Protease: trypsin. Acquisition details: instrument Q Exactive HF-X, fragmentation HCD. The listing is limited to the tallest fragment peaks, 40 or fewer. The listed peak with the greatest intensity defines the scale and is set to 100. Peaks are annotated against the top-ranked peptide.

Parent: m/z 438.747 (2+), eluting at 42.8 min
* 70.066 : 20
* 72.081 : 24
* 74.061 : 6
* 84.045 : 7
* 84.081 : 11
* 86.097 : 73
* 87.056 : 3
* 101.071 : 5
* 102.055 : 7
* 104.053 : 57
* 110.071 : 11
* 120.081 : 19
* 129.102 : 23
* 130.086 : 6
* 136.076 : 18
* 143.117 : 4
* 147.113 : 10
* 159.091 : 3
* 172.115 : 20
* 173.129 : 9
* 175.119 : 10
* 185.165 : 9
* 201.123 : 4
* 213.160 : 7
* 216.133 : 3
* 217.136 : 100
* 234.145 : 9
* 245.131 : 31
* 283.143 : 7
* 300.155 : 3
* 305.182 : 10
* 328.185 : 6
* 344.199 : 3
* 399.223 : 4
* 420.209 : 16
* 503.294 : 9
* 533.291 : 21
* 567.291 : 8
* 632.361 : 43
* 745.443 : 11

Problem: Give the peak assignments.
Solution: 147.113 [y1] | 234.145 [y2] | 305.182 [y3] | 420.209 [y4] | 533.291 [y5] | 632.361 [y6] | 745.443 [y7] | 245.131 [b2] | 344.199 [b3] | 129.102 [y1-H2O] | 130.086 [y1-NH3] | 216.133 [y2-H2O] | 217.136 [a2] | 185.165 [internal LV-CO] | 213.160 [internal LV] | 300.155 [internal IDA] | 328.185 [internal VID] | 399.223 [internal VIDA] | 72.081 [immonium V] | 84.081 [immonium K-NH3] | 86.097 [immonium L/I] | 104.053 [immonium M]

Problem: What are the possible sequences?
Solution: MLVIDASK
Reliability: near certain

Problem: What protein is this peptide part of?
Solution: Mitogen-activated protein kinase 8 (MAPK8, P45983), residues 301 to 308.

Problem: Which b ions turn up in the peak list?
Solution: b2 and b3.

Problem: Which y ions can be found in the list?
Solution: y1, y2, y3, y4, y5, y6 and y7.